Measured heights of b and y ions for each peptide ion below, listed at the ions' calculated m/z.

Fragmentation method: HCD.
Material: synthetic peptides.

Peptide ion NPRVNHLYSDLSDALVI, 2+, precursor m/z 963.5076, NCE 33
132.102 2 y_1
231.170 5 y_2
368.204 3 b_3
467.272 3 b_4
497.764 8 b_8++
581.315 6 b_5
598.794 48 b_10++
655.336 18 b_11++
698.852 11 b_12++
718.374 14 b_6
756.365 100 b_13++
791.884 77 b_14++
831.458 19 b_7
848.426 11 b_15++
897.960 6 b_16++
994.522 10 b_8
1196.581 7 b_10
1511.724 3 b_13

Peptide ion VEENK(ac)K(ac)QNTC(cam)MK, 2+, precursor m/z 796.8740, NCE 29
147.113 17 y_1
229.118 42 b_2
278.153 18 y_2
358.161 12 b_3
438.184 31 y_3
472.204 12 b_4
539.232 32 y_4
561.276 20 y_8++
618.297 16 y_9++
642.309 19 b_5
653.275 54 y_5
781.333 75 y_6
812.415 5 b_6
951.439 100 y_7
1121.544 30 y_8
1235.587 22 y_9
1364.630 23 y_10

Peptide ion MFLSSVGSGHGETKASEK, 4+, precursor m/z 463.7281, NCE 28
147.113 7 y_1
276.155 1 y_2
279.116 26 b_2
332.187 5 y_6++
363.187 4 y_3
392.200 5 b_3
396.527 6 y_12+++
425.219 2 y_8++
429.549 4 y_13+++
434.225 6 y_4
458.560 5 y_14+++
487.571 5 y_15+++
493.749 6 y_9++
522.259 7 y_10++
525.265 3 y_16+++
565.775 11 y_11++
569.267 2 b_17+++
574.288 4 y_17+++
594.286 100 y_12++
643.820 25 y_13++
663.367 3 y_6
687.336 45 y_14++
722.354 6 b_7
730.852 91 y_15++
787.394 7 y_16++
792.410 3 y_7
849.431 9 y_8
1043.512 2 y_10
1187.565 2 y_12

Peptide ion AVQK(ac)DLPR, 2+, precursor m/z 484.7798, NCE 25
171.113 38 b_2
175.119 4 y_1
272.172 50 y_2
299.171 20 b_3
385.256 17 y_3
399.727 93 y_6++
449.261 19 y_7++
469.277 9 b_4
500.283 36 y_4
584.304 7 b_5
670.388 59 y_5
697.388 7 b_6
798.447 100 y_6